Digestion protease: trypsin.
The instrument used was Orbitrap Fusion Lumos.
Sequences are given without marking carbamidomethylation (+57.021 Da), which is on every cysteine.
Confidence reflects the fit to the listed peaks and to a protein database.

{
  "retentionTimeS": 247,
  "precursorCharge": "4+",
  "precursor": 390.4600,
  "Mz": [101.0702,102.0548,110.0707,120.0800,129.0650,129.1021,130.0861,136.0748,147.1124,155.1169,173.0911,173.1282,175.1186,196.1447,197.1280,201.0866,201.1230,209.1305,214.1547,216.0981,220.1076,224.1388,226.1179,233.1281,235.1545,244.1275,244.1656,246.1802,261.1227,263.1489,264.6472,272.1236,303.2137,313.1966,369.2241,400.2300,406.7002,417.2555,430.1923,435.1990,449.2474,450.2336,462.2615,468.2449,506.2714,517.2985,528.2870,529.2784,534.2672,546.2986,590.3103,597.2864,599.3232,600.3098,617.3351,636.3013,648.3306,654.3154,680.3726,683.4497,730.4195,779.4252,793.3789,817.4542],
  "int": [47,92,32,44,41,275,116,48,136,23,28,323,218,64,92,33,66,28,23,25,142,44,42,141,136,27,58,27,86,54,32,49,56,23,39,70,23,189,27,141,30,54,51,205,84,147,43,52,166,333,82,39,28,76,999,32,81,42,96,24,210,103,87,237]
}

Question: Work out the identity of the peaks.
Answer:
mz,ion
175.1186,y1
303.2137,y2
417.2555,y3
209.1305,y3 2+
546.2986,y4
617.3351,y5
730.4195,y6
817.4542,y7
400.2300,y3-NH3
528.2870,y4-H2O
264.6472,y4-H2O 2+
599.3232,y5-H2O
600.3098,y5-NH3
224.1388,b2-H2O
468.2449,b4-NH3
597.2864,b5-NH3
101.0702,a1
214.1547,a2
129.0650,int GA
173.0911,int AE-CO
173.1282,int SL-CO
201.0866,int AE
201.1230,int SL
216.0981,int GAS
244.1275,int KD
430.1923,int KDEG
102.0548,immonium E

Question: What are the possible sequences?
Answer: QLKDEGASLAENKR
Confidence: high

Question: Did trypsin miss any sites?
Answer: 2; cleavage was missed after K3 and K13.

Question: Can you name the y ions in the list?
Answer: y1, y2, y3, y4, y5, y6 and y7.

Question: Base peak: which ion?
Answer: The ion observed at m/z 617.3351 is y5. It represents the last 5 residues (AENKR), charge 1+.